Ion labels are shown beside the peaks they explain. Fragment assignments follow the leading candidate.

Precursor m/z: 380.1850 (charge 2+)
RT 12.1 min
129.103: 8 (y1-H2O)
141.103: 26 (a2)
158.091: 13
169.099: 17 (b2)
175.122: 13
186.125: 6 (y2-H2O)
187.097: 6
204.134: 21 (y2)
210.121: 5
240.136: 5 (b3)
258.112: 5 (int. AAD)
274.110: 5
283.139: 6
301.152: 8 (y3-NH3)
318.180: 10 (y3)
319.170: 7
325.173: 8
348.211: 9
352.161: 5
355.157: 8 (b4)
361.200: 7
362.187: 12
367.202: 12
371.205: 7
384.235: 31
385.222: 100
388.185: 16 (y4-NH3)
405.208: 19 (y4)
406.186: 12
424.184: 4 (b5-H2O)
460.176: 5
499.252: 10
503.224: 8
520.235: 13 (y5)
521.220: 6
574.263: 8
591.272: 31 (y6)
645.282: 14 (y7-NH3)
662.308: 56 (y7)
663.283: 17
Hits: {"PAADSNGK": "almost certain"}
Mods: none; Monoisotopic mass: 758.3559 Da; Mass error: -0.6 ppm; Measured neutral mass: 758.355 Da

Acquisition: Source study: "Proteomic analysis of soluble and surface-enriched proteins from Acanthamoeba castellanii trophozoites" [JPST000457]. The sample: organism: Acanthamoeba castellanii; material: trophozoite cells; method: SDS-PAGE gel bands, nanoESI LC-MS/MS. Proteins were proteolysed with trypsin.